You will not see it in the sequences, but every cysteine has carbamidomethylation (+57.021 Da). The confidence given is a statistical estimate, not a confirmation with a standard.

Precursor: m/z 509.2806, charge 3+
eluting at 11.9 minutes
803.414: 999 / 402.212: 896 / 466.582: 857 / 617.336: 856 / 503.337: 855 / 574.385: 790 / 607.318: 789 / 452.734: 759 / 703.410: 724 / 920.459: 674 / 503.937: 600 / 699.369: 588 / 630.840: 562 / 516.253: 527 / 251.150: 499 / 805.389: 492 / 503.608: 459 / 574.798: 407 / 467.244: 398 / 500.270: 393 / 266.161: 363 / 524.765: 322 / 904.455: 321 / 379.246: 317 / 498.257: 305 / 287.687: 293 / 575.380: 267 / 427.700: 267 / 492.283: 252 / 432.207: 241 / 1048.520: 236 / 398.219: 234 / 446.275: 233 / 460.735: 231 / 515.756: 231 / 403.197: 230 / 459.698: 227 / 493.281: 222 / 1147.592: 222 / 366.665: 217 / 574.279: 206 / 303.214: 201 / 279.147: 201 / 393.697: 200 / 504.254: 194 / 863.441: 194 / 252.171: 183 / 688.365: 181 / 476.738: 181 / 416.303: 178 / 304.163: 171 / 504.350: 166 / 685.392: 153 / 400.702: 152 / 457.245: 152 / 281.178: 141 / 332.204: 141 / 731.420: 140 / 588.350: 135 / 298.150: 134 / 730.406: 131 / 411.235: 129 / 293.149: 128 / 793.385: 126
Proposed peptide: KHIVQGCEASLKR (confident)
Mods: only the fixed ones; Elemental formula: C64H112N22O19S; Precursor error: +0.3 ppm; Bond coverage: 11 of 12; Measured neutral mass: 1524.820 Da
Explained peaks: y12(3+) = 466.582, y4 = 503.337, y6 = 703.410, y8 = 920.459, parent-17(3+) iso1 = 503.937, y12(2+) = 699.369, y11(2+) = 630.840, y9-17(2+) = 516.253, parent-17(3+) = 503.608, b2 = 266.161, y9(2+) = 524.765, b3 = 379.246, y5(2+) = 287.687, y9 = 1048.520, y8(2+) = 460.735, y9-18(2+) = 515.756, y10 = 1147.592, y2 = 303.214, y7 = 863.441, y4(2+) = 252.171, b8(2+) = 476.738, y3 = 416.303, y6-18 = 685.392, b6(2+) = 332.204

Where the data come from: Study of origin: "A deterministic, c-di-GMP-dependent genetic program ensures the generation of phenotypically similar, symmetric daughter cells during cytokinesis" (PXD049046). The sample originates from Myxococcus xanthus. Experimental condition: material: cells; treatment: biotin 100 µM and cephalexin 35 µg/ml; time: 4 h; medium: 1% CTT liquid medium; extract: streptavidin enrichment of biotinylated proteins, on-bead tryptic digest. The protease here was trypsin. Instrument: Orbitrap Exploris 480 (fragmentation by HCD).